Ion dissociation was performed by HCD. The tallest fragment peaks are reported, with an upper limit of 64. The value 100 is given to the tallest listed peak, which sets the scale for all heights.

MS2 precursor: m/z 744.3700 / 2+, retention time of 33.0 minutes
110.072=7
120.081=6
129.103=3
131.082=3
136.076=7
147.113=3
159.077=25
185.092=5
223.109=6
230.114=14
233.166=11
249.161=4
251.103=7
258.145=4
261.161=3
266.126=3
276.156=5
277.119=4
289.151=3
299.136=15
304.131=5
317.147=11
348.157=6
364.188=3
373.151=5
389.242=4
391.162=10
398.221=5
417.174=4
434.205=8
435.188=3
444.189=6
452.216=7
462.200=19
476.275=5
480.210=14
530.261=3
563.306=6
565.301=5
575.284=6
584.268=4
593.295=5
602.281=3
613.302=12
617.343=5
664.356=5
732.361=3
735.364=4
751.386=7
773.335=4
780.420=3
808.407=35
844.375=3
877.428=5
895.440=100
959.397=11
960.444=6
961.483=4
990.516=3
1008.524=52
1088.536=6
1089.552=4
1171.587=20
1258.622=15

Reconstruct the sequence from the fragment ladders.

With m/z 744.3700 and charge 2+, the precursor has a neutral mass of 1486.725 Da.

From a start of water plus a proton (19.018), the y ions read from the C-terminal end:
y1 147.113: +128.095 = K
y2 276.156: +129.043 = E
y3 389.242: +113.086 = L/I
y4 476.275: +87.033 = S
y5 563.306: +87.031 = S
y6 664.356: +101.050 = T
y7 751.386: +87.030 = S
y8 808.407: +57.021 = G
y9 895.440: +87.033 = S
y10 1008.524: +113.084 = L/I
y11 1171.587: +163.063 = Y
y12 1258.622: +87.035 = S
From the final y ion to the full peptide (MH+): 229.11 = possibly Q + T (order not shown)

b series, N-terminal end first, starting from the mass of a proton (1.007):
b2 159.077: +158.070 = possibly A + S, or G + T (order not shown)
b3 230.114: +71.037 = A
b4 317.147: +87.033 = S
b5 480.210: +163.063 = Y
b6 593.295: +113.085 = L/I

From these steps alone: [158.070]ASYLSGSTSSLEK. Read L as L or I.

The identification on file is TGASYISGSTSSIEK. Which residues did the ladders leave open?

- TG: calculated 158.069, observed 158.070
Total: 1486.715 Da calculated, 1486.725 Da from the precursor.

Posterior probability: 99%
Annotation: y1 at 147.11; y2 at 276.16; y3 at 389.24; y4 at 476.28; y5 at 563.31; y6 at 664.36; y7 at 751.39; y8 at 808.41; y9 at 895.44; y10 at 1008.52; y11 at 1171.59; y12 at 1258.62; b2 at 159.08; b3 at 230.11; b4 at 317.15; b5 at 480.21; b6 at 593.30; y1-H2O at 129.10; y2-H2O at 258.15; y9-H2O at 877.43; y10-H2O at 990.52; b4-H2O at 299.14; b5-H2O at 462.20; b6-H2O at 575.28; a2 at 131.08; a4 at 289.15; a5 at 452.22; a6 at 565.30; prec-H2O 2+ at 735.36; int. SY-CO at 223.11; int. SY at 251.10; int. SYI at 364.19; imm Y at 136.08